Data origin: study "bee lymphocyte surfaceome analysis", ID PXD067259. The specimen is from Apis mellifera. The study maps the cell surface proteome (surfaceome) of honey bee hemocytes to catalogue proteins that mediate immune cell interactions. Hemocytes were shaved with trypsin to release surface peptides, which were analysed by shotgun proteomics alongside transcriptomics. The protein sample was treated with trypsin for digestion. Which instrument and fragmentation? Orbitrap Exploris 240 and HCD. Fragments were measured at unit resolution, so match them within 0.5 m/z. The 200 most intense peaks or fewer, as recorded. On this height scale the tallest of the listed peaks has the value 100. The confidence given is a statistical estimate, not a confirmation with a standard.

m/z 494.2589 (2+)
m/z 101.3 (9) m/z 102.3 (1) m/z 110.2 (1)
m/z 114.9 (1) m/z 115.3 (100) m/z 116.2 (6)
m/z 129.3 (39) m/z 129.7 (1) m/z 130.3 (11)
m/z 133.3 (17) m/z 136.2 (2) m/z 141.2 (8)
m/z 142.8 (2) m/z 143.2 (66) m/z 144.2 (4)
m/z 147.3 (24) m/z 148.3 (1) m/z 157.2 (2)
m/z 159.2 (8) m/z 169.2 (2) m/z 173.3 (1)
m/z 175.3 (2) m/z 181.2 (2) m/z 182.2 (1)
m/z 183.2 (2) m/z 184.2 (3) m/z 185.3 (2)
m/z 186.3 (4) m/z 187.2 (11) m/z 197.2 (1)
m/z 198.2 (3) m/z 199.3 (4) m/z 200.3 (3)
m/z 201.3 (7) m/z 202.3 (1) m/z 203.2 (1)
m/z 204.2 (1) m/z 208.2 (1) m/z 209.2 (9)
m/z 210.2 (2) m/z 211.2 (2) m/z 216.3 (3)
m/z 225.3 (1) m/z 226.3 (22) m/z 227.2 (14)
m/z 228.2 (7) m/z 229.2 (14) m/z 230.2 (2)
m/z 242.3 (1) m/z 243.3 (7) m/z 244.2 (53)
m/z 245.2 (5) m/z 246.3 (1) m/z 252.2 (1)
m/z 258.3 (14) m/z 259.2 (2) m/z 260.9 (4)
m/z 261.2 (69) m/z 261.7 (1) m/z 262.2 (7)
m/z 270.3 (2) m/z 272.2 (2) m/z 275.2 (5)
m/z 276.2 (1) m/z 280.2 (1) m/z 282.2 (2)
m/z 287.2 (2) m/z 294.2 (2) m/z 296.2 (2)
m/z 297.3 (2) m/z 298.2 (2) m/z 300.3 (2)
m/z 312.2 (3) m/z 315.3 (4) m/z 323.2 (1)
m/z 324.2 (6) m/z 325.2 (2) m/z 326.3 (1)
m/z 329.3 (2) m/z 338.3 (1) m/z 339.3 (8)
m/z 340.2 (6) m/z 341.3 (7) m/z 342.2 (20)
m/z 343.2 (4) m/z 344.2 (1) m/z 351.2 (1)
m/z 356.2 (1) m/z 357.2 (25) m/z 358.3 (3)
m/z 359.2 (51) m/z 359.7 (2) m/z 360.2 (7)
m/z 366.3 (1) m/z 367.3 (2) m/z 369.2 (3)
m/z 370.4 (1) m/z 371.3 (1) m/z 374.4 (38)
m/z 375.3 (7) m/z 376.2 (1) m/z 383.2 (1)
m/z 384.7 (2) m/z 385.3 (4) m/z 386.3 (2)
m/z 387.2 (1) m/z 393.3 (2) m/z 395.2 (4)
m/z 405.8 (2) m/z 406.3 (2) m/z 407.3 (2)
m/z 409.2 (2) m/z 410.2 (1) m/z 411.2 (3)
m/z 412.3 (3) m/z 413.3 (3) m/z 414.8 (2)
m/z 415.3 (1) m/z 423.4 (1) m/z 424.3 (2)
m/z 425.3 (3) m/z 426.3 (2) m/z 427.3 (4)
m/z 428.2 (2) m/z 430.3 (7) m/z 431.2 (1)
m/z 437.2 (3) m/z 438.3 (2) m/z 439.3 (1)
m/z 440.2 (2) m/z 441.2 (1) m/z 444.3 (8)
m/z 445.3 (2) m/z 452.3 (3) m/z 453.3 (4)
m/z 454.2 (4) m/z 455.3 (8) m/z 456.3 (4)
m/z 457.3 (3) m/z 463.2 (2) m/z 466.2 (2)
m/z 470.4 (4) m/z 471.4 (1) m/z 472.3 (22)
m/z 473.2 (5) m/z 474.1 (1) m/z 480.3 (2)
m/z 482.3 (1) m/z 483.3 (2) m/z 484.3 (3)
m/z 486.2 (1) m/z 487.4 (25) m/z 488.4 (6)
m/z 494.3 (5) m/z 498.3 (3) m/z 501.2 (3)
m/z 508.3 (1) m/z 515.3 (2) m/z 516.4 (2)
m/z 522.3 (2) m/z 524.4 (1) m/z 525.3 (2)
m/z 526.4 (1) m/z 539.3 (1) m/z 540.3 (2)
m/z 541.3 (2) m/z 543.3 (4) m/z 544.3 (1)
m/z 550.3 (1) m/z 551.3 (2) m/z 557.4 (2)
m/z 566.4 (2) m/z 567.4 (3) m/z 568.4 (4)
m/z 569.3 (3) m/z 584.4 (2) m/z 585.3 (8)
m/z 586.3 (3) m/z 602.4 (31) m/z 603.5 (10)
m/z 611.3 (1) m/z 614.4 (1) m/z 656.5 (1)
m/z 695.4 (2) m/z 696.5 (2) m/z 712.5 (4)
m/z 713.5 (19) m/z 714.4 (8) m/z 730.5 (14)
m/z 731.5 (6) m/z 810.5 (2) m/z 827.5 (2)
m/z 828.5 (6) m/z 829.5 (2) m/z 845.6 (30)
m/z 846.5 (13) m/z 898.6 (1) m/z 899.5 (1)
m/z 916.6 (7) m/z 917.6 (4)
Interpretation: AADQDLLNK [0.99]
Chemical formula: C41H70N12O16
Monoisotopic mass: 986.5033 Da
Backbone bonds with an ion: 8 of 8
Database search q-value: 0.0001
Protein: Hexamerin 110 (Hex110, A0A7M6UMR7)
Residues: 24-32
Protein's organism: Apis mellifera
Residues whose order the peaks leave open: none
Ions assigned:
* 115.3 = a2+
* 129.3 = y1-H2O+
* 143.2 = b2+
* 147.3 = y1+
* 243.3 = y2-H2O+
* 244.2 = y4++ or y2-NH3+
* 258.3 = b3+
* 261.2 = y2+
* 369.2 = b4-NH3+
* 374.4 = y3+
* 375.3 = y3+ M+1
* 470.4 = y4-NH3+
* 471.4 = y4-NH3+ M+1
* 484.3 = b5-NH3+
* 487.4 = y4+
* 488.4 = y4+ M+1
* 501.2 = b5+
* 584.4 = y5-H2O+
* 585.3 = y5-NH3+
* 602.4 = y5+
* 603.5 = y5+ M+1
* 712.5 = y6-H2O+
* 713.5 = y6-NH3+
* 714.4 = y6-NH3+ M+1
* 730.5 = y6+
* 731.5 = y6+ M+1
* 827.5 = y7-H2O+
* 828.5 = y7-NH3+
* 829.5 = y7-NH3+ M+1
* 845.6 = y7+
* 846.5 = y7+ M+1
* 916.6 = y8+
* 917.6 = y8+ M+1